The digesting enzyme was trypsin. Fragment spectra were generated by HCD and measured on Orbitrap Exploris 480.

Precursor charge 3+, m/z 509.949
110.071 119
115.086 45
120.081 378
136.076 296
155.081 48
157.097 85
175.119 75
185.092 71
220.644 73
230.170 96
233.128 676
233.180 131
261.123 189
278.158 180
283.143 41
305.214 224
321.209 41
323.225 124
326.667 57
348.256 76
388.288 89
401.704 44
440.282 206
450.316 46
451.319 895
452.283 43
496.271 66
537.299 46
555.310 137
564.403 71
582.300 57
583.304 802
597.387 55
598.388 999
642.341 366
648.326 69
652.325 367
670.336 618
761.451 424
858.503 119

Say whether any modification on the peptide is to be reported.
Yes, specifically a TMTpro tag on the N-terminus and a TMTpro tag on K7.

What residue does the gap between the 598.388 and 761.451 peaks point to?
The residue mass of tyrosine (Y) is 163.063, which matches the gap of 163.063.

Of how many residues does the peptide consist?
Its length is 7 residues.

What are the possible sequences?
{"(tmtpro)-DYSPYFK(tmtpro)": "near certain, 99%"}

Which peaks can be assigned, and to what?
m/z 598.388: y2
m/z 451.319: y1
m/z 583.304: b2
m/z 233.128: internal-PY-28
m/z 670.336: b3
m/z 761.451: y3
m/z 120.081: immonium F
m/z 652.325: b3-18
m/z 642.341: a3
m/z 136.076: immonium Y
m/z 305.214: intact tag
m/z 261.123: internal-PY
m/z 555.310: a2
m/z 858.503: y4
m/z 157.097: internal-SP-28
m/z 185.092: internal-SP

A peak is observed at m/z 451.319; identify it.
m/z 451.319 is labelled y1, which refers to the last residue (K), charge 1+.

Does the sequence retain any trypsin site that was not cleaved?
Zero missed sites.

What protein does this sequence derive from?
Keratin, type I cytoskeletal 14 (KRT14, P02533), residues 161 to 167 (not unique: other genes encoding it, 1).